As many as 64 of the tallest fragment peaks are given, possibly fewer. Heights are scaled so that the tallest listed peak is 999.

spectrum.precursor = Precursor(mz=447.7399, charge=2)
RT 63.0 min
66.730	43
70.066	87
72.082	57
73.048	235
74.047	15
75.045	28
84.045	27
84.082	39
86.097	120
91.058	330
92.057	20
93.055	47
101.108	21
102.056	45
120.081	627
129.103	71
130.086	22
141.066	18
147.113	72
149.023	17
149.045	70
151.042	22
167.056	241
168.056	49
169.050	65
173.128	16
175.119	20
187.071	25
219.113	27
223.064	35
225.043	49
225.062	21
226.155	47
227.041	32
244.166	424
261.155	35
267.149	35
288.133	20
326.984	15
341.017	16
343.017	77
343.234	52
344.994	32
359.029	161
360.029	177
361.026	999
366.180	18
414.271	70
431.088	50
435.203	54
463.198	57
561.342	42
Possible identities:
1) EGFFAVPK | 0.99
Elemental formula: C44H63N9O11
Calculated mass: 893.4647 Da
Cleavages seen: 6 of 7
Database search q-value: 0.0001
From protein: Aspartyl/glutamyl-tRNA(Asn/Gln) amidotransferase subunit C (gatC, A1AZJ3)
Protein positions: 85-92
Organism: Paracoccus denitrificans
Neutral mass: 893.465 Da
Order taken from the database: E1-G2
Matched peaks: 147.113 -> y1 +K; 244.166 -> y2 +P; 343.234 -> y3 +V; 414.271 -> y4 +A; 561.342 -> y5 +F; 187.071 -> b2 +EG; 129.103 -> y1-H2O; 130.086 -> y1-NH3; 226.155 -> y2-H2O; 463.198 -> b4-H2O; 102.056 -> a1; 366.180 -> int. FFA; 70.066 -> Imm-P; 72.082 -> Imm-V; 84.045 -> Imm-E-H2O; 84.082 -> Imm-K-NH3; 101.108 -> Imm-K; 120.081 -> Imm-F

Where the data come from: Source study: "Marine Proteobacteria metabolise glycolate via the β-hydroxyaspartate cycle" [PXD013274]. Sample from Paracoccus denitrificans PD1222. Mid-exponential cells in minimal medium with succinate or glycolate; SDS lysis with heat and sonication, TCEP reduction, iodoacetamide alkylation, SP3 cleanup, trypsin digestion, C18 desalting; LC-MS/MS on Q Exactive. Conditions of this sample: strain: PD1222; material: cells; time: mid-exponential phase; extract: SDS lysate, tryptic peptides (SP3). The peptides result from digestion with trypsin. Measured on Q Exactive.